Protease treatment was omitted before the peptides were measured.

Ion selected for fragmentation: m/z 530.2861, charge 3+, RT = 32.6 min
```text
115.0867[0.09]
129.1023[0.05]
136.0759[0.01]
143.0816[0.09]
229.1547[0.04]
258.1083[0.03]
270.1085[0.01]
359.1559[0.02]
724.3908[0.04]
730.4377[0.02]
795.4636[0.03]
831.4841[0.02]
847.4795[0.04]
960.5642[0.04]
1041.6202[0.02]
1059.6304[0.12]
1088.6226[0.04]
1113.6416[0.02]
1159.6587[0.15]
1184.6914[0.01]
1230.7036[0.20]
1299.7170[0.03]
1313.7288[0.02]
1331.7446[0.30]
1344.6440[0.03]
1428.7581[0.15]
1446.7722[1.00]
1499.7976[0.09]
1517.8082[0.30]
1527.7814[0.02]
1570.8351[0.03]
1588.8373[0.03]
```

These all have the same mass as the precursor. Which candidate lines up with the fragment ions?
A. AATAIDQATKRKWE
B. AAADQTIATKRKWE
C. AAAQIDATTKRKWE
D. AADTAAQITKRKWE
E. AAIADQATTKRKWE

D

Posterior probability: 99%
Assignments:
  1446.7722 y12
  1331.7446 y11
  1517.8082 y13
  1230.7036 y10
  1428.7581 y12-H2O
  1159.6587 y9
  115.0867 a2
  1499.7976 y13-H2O
  143.0816 b2
  1088.6226 y8
  960.5642 y7
  847.4795 y6
  1588.8373 parent
  258.1083 b3
  1313.7288 y11-H2O
  359.1559 b4